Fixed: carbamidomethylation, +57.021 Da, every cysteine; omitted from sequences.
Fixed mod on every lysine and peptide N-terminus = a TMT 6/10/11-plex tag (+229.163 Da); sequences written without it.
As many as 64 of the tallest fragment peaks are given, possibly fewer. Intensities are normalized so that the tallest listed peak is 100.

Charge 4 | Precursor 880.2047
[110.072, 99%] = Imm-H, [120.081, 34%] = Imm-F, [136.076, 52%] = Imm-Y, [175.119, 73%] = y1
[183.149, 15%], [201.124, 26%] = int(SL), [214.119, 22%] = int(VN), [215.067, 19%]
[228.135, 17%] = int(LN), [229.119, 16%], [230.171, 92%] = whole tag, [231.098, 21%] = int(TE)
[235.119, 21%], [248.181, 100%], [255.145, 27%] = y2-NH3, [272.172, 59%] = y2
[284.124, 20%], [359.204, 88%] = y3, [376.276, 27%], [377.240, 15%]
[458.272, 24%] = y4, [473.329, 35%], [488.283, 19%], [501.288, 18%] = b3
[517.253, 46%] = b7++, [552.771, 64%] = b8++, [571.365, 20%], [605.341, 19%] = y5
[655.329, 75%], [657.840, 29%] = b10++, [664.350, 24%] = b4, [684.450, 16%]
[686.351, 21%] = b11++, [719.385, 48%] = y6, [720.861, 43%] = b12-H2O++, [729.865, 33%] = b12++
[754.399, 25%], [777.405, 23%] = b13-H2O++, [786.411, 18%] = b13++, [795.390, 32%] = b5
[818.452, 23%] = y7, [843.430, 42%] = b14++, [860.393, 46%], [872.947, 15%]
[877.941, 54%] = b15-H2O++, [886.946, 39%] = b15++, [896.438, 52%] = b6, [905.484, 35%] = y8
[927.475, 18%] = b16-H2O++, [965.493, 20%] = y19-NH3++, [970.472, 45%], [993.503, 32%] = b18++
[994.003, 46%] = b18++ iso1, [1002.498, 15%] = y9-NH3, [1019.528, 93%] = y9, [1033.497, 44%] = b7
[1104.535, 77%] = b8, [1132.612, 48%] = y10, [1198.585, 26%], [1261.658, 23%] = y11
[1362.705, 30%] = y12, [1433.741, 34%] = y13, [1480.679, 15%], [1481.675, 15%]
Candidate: AAEYMTHAPLGSLNSVGGVATEINSVNFVSPR
Confidence: 0.99
Formula: C151[13C]4H246N41[15N]O49S | Calculated monoisotopic mass: 3516.7874 Da | Precursor mass error: +0.6 ppm | Share of listed intensity explained: 75% | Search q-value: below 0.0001 | Precursor neutral mass: 3516.790 Da | Order not fixed by the main ion series: A1-E3, P9-L10, V16-G18

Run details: Sample origin: Synechococcus elongatus PCC 7942 = FACHB-805. Digestion protease: trypsin.